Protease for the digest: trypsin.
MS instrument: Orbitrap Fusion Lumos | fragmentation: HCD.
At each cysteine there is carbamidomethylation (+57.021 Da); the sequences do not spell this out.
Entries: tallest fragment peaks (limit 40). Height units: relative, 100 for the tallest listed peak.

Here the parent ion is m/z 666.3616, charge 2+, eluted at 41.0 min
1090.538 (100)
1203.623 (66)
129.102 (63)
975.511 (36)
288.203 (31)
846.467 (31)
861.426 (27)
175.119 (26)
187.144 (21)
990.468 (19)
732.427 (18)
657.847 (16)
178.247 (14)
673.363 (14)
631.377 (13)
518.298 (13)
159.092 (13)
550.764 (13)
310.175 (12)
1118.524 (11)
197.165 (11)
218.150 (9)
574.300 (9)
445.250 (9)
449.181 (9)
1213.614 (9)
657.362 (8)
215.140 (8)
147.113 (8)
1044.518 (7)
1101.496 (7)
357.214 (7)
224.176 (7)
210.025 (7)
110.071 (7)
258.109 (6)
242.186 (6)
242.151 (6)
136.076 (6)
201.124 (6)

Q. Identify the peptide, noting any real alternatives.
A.
  KLDENTLTEIR	0.99

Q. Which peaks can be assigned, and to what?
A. 175.119 y(1), 288.203 y(2), 518.298 y(4), 631.377 y(5), 732.427 y(6), 846.467 y(7), 975.511 y(8), 1090.538 y(9), 1203.623 y(10), 242.186 b(2), 357.214 b(3), 1044.518 b(9), 224.176 b(2)-H2O, 657.362 precursor-H2O++, 657.847 precursor-NH3++
Looks chimeric with: TLQEGMVEVGNR, 2+, precursor 666.83. Ions: 215.140 b(2), 445.250 y(4), 673.363 y(6), 861.426 y(8), 990.468 y(9), 1118.524 y(10)